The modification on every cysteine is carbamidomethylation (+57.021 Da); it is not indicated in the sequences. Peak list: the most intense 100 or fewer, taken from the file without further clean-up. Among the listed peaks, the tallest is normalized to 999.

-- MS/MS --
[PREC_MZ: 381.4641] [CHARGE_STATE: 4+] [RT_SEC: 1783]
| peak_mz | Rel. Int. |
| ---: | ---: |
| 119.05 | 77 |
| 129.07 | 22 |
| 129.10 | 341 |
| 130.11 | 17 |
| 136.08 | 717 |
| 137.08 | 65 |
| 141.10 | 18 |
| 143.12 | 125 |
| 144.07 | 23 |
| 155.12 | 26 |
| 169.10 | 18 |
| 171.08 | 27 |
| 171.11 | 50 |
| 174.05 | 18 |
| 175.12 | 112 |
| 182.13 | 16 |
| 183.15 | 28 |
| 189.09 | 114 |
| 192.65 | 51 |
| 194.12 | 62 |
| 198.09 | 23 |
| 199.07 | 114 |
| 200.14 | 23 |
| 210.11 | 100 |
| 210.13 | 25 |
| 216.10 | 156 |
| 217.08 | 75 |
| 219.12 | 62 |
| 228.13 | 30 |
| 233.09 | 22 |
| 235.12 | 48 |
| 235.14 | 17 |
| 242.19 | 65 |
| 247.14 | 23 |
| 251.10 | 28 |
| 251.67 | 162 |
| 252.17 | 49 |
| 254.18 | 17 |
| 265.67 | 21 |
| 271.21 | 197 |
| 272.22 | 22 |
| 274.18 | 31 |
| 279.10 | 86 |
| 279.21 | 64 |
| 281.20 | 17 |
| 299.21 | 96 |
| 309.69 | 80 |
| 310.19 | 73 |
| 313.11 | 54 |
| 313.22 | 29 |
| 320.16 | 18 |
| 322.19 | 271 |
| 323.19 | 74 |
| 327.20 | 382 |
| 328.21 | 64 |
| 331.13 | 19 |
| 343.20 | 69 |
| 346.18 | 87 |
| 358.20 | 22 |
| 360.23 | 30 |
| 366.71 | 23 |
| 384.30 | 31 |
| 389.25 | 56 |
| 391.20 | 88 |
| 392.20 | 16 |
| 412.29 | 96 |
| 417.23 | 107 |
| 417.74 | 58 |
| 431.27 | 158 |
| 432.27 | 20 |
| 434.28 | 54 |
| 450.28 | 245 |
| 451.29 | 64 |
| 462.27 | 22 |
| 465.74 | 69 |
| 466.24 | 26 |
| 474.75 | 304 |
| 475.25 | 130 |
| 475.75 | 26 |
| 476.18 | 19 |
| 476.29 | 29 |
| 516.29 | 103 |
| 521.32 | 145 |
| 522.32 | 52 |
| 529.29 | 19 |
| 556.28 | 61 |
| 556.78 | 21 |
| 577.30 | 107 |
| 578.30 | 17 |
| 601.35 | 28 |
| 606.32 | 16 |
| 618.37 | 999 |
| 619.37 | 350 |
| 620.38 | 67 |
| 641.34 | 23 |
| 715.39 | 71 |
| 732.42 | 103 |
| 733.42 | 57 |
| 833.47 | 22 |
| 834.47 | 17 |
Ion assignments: Y immonium (136.08); Y immonium iso1 (137.08); PA-CO internal (141.10); AV-CO internal (143.12); PA internal (169.10); AV internal (171.11); y1 (175.12); DT-CO internal (189.09); TN-H2O internal (198.09); DT-H2O internal (199.07); KA internal (200.14); TN internal (216.10); DT internal (217.08); b2 (242.19); YD-CO internal (251.10); YD internal (279.10); KAV internal (299.21); y5++ (309.69); DTN-H2O internal (313.11); b3 (313.22); y2 (322.19); y2 iso1 (323.19); DTN internal (331.13); y6-NH3++ (358.20); y6++ (366.71); a4 (384.30); b4 (412.29); y7++ (417.23); y7++ iso1 (417.74); y3-H2O (432.27); y3 (450.28); y3 iso1 (451.29); KAVY internal (462.27); y8-H2O++ (465.74); y8-H2O++ iso1 (466.24); y8++ (474.75); y8++ iso1 (475.25); y8++ iso2 (475.75); y4 (521.32); y4 iso1 (522.32); y9++ (556.28); y9++ iso1 (556.78); y5-NH3 (601.35); y5 (618.37); y5 iso1 (619.37); y5 iso2 (620.38); y11++ (641.34); y6-NH3 (715.39); y6 (732.42); y6 iso1 (733.42); y7 (833.47); y7 iso1 (834.47)
Putative peptide: IKAVYDTNPAKFR
Match confidence: 99%
PTMs: none
Elemental formula: C70H111N19O19
Protein: Glycolipid transfer protein (GLTP, Q9NZD2)
Residues whose order the peaks leave open: I1-K2

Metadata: Sampled organism(s): Homo sapiens. Protease: trypsin. How were the ions fragmented? By HCD.